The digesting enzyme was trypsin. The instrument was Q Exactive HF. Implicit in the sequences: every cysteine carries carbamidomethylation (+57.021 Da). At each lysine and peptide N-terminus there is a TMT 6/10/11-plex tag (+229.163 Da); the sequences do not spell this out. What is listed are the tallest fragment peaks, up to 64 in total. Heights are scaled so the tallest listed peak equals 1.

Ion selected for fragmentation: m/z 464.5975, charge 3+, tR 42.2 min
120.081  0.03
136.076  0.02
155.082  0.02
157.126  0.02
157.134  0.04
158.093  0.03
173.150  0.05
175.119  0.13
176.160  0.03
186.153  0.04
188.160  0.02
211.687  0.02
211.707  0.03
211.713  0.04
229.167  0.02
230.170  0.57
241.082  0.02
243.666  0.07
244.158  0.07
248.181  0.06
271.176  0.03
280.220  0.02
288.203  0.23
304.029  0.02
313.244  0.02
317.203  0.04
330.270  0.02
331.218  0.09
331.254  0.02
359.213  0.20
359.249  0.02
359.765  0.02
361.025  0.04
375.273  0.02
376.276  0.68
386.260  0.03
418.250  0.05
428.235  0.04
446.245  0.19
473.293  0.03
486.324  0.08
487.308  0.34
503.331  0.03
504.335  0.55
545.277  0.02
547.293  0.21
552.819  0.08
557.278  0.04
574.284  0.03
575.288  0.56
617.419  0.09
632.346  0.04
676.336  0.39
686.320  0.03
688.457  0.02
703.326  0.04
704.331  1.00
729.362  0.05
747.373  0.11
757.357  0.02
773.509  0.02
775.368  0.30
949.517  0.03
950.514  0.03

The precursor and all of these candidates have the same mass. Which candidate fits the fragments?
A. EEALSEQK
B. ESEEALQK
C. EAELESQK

B, sequence ESEEALQK.

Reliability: very high, 99%
Fragment matches: 230.17 (tag ion), 244.16 (y2-NH3²⁺), 331.22 (a1), 359.21 (b1), 359.25 (y1-NH3), 376.28 (y1), 418.25 (a2), 428.24 (b2-H2O), 446.25 (b2), 486.32 (y2-H2O), 487.31 (y2-NH3), 504.34 (y2), 547.29 (a3), 557.28 (b3-H2O), 575.29 (b3), 617.42 (y3), 676.34 (a4), 686.32 (b4-H2O), 688.46 (y4), 704.33 (b4), 747.37 (a5), 757.36 (b5-H2O), 775.37 (b5)